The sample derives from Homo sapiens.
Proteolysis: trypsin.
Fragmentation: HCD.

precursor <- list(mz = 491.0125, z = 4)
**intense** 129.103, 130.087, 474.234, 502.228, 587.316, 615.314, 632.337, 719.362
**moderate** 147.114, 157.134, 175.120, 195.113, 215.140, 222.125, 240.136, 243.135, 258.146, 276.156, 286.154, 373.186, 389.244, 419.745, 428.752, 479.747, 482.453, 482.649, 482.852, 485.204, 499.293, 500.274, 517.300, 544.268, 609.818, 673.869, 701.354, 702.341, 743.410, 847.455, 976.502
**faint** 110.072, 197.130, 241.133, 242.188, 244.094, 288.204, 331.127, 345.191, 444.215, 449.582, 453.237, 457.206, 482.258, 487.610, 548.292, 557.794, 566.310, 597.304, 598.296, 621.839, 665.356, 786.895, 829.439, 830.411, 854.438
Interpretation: RESELKLEEKSDQLEK
Probability correct: 99%
Also possible: none close
Theoretical neutral mass: 1960.0113 Da
Protein: Huntingtin-interacting protein 1-related protein (HIP1R, O75146)
Observed mass: 1960.021 Da
Ions assigned: y1 at 147.114; y2 at 276.156; y3 at 389.244; y4 at 517.300; y5 at 632.337; y6 at 719.362; y7 at 847.455; y8 at 976.502; y10^2+ at 609.818; y11^2+ at 673.869; y11^3+ at 449.582; b2 at 286.154; b3 at 373.186; b4 at 502.228; b5 at 615.314; b6 at 743.410; b7^2+ at 428.752; b9^2+ at 557.794; b10^2+ at 621.839; b11^2+ at 665.356; b12^3+ at 482.258; b13^2+ at 786.895; y1-H2O at 129.103; y1-NH3 at 130.087; y2-H2O at 258.146; y4-H2O at 499.293; y4-NH3 at 500.274; y6-H2O at 701.354; y6-NH3 at 702.341; y7-H2O at 829.439; y8-H2O^2+ at 479.747; y9-H2O^2+ at 544.268; b4-NH3 at 485.204; b5-H2O at 597.304; b5-NH3 at 598.296; b7-H2O^2+ at 419.745; a3 at 345.191; a4 at 474.234; a5 at 587.316; internal EL-CO at 215.140; internal LK at 242.188; internal EL at 243.135; internal DQ at 244.094; internal SDQ at 331.127; internal SDQL at 444.215